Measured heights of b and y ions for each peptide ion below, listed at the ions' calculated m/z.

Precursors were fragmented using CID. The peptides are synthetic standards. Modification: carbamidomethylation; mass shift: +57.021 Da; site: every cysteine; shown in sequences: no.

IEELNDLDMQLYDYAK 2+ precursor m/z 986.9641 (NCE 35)
x=372.177 y=124 "b3", x=381.213 y=133 "y3", x=485.261 y=75 "b4", x=496.240 y=326 "y4", x=516.247 y=11 "y8^2", x=599.304 y=67 "b5", x=630.302 y=21 "y10^2", x=659.304 y=462 "y5",
x=687.816 y=9 "y11^2", x=714.330 y=170 "b6", x=744.837 y=26 "y12^2", x=772.388 y=455 "y6", x=801.379 y=59 "y13^2", x=827.415 y=156 "b7", x=865.901 y=208 "y14^2", x=900.446 y=401 "y7",
x=930.422 y=85 "y15^2", x=942.441 y=261 "b8", x=1031.487 y=469 "y8", x=1073.482 y=122 "b9", x=1146.514 y=999 "y9", x=1201.541 y=186 "b10", x=1259.598 y=361 "y10", x=1314.625 y=190 "b11",
x=1374.625 y=335 "y11", x=1477.688 y=140 "b12", x=1488.667 y=470 "y12", x=1592.715 y=80 "b13", x=1601.752 y=171 "y13", x=1730.794 y=102 "y14", x=1755.778 y=68 "b14", x=1826.815 y=54 "b15"

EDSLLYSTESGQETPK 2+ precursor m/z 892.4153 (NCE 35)
x=332.109 y=16 "b3", x=345.213 y=131 "y3", x=438.209 y=10 "y8^2", x=445.193 y=31 "b4", x=474.256 y=56 "y4", x=532.249 y=2 "y10^2", x=558.277 y=157 "b5", x=602.314 y=42 "y5",
x=613.780 y=13 "y11^2", x=659.336 y=204 "y6", x=670.322 y=18 "y12^2", x=721.340 y=241 "b6", x=726.864 y=18 "y13^2", x=746.368 y=403 "y7", x=770.380 y=35 "y14^2", x=808.372 y=74 "b7",
x=827.894 y=10 "y15^2", x=875.411 y=282 "y8", x=909.420 y=21 "b8", x=976.458 y=303 "y9", x=1038.463 y=113 "b9", x=1063.490 y=999 "y10", x=1125.495 y=78 "b10", x=1182.516 y=20 "b11",
x=1226.554 y=952 "y11", x=1310.575 y=62 "b12", x=1339.638 y=212 "y12", x=1439.617 y=175 "b13", x=1452.722 y=20 "y13", x=1539.754 y=8 "y14", x=1540.665 y=203 "b14", x=1637.718 y=3 "b15",
x=1654.781 y=1 "y15"

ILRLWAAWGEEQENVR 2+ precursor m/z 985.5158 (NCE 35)
x=274.187 y=3 "y2", x=383.277 y=230 "b3", x=388.230 y=335 "y3", x=496.361 y=76 "b4", x=517.273 y=129 "y4", x=534.311 y=29 "b9^2", x=573.762 y=12 "y9^2", x=598.832 y=26 "b10^2",
x=609.281 y=50 "y10^2", x=645.331 y=605 "y5", x=663.354 y=27 "b11^2", x=682.440 y=181 "b5", x=727.383 y=57 "b12^2", x=737.839 y=36 "y12^2", x=753.477 y=332 "b6", x=774.374 y=572 "y6",
x=791.904 y=88 "b13^2", x=794.381 y=43 "y13^2", x=824.514 y=519 "b7", x=872.432 y=332 "y14^2", x=898.460 y=246 "b15^2", x=903.417 y=241 "y7", x=928.974 y=217 "y15^2", x=960.438 y=788 "y8",
x=1010.593 y=518 "b8", x=1067.615 y=124 "b9", x=1146.517 y=747 "y9", x=1196.657 y=941 "b10", x=1217.555 y=863 "y10", x=1288.592 y=814 "y11", x=1325.700 y=999 "b11", x=1453.759 y=246 "b12",
x=1474.671 y=614 "y12", x=1582.801 y=686 "b13", x=1587.755 y=624 "y13", x=1696.844 y=150 "b14", x=1743.856 y=5 "y14", x=1795.913 y=408 "b15"

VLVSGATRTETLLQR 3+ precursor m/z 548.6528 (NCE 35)
x=175.119 y=8 "y1", x=213.160 y=99 "b2", x=265.176 y=7 "y4^2", x=303.178 y=17 "y2", x=312.228 y=40 "b3", x=315.700 y=7 "y5^2", x=380.222 y=2 "y6^2", x=392.737 y=17 "b8^2",
x=399.260 y=24 "b4", x=416.262 y=28 "y3", x=430.745 y=6 "y7^2", x=443.261 y=21 "b9^2", x=456.282 y=13 "b5", x=507.783 y=49 "b10^2", x=508.796 y=26 "y8^2", x=527.319 y=47 "b6",
x=529.346 y=54 "y4", x=558.306 y=15 "b11^2", x=559.320 y=21 "y9^2", x=594.838 y=43 "y10^2", x=614.848 y=21 "b12^2", x=623.349 y=145 "y11^2", x=628.366 y=9 "b7", x=630.393 y=31 "y5",
x=666.865 y=406 "y12^2", x=671.390 y=26 "b13^2", x=716.399 y=999 "y13^2", x=735.420 y=24 "b14^2", x=759.436 y=20 "y6", x=772.941 y=23 "y14^2", x=784.468 y=8 "b8", x=860.484 y=11 "y7",
x=885.515 y=7 "b9", x=1014.558 y=3 "b10", x=1016.585 y=2 "y8", x=1115.605 y=1 "b11", x=1117.632 y=1 "y9", x=1188.670 y=1 "y10", x=1228.690 y=1 "b12"

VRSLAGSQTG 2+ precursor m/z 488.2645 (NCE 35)
x=177.087 y=148 "y2", x=256.177 y=35 "b2", x=264.169 y=2 "b5^2", x=305.146 y=29 "y3", x=336.195 y=9 "b7^2", x=343.209 y=19 "b3", x=392.178 y=24 "y4", x=400.225 y=122 "b8^2",
x=438.730 y=13 "y9^2", x=449.199 y=106 "y5", x=450.749 y=999 "b9^2", x=456.293 y=225 "b4", x=520.236 y=115 "y6", x=527.330 y=206 "b5", x=584.352 y=60 "b6", x=633.320 y=24 "y7",
x=671.383 y=97 "b7", x=720.352 y=47 "y8", x=799.442 y=427 "b8", x=876.453 y=4 "y9", x=900.490 y=1 "b9"

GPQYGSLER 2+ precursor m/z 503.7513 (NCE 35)
x=155.081 y=39 "b2", x=175.119 y=62 "y1", x=281.153 y=5 "y5^2", x=283.140 y=125 "b3", x=304.162 y=110 "y2", x=362.685 y=3 "y6^2", x=426.714 y=113 "y7^2", x=446.203 y=339 "b4",
x=475.241 y=160 "y8^2", x=561.299 y=999 "y5", x=590.257 y=27 "b6", x=703.341 y=32 "b7", x=724.362 y=945 "y6", x=832.384 y=39 "b8", x=852.421 y=222 "y7"

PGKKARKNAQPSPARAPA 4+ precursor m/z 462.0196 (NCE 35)
x=155.081 y=1 "b2", x=187.108 y=2 "y2", x=206.139 y=1 "b4^2", x=256.173 y=1 "b7^3", x=258.145 y=1 "y3", x=283.176 y=2 "b3", x=291.672 y=76 "y6^2", x=294.187 y=1 "b8^3",
x=317.866 y=1 "b9^3", x=319.708 y=1 "b6^2", x=335.188 y=1 "y7^2", x=360.553 y=30 "b10^3", x=383.714 y=44 "y8^2", x=383.756 y=44 "b7^2", x=392.904 y=26 "b11^3", x=414.246 y=5 "y4",
x=421.914 y=999 "b12^3", x=440.777 y=1 "b8^2", x=447.743 y=1 "y9^2", x=455.257 y=1 "y13^3", x=476.296 y=3 "b9^2", x=477.944 y=2 "b14^3", x=478.936 y=1 "y14^3", x=483.262 y=3 "y10^2",
x=485.283 y=16 "y5", x=521.634 y=1 "y15^3", x=529.978 y=3 "b15^3", x=540.283 y=57 "y11^2", x=540.325 y=57 "b10^2", x=553.657 y=13 "b16^3", x=564.332 y=3 "y16^3", x=582.336 y=311 "y6",
x=583.339 y=125 "y17^3", x=586.008 y=2 "b17^3", x=588.852 y=8 "b11^2", x=604.331 y=1 "y12^2", x=632.368 y=37 "b12^2", x=638.410 y=1 "b6", x=669.368 y=4 "y7", x=717.900 y=1 "y14^2",
x=766.421 y=11 "y8", x=766.505 y=11 "b7", x=781.947 y=1 "y15^2", x=880.548 y=1 "b8", x=951.585 y=1 "b9", x=965.516 y=1 "y10"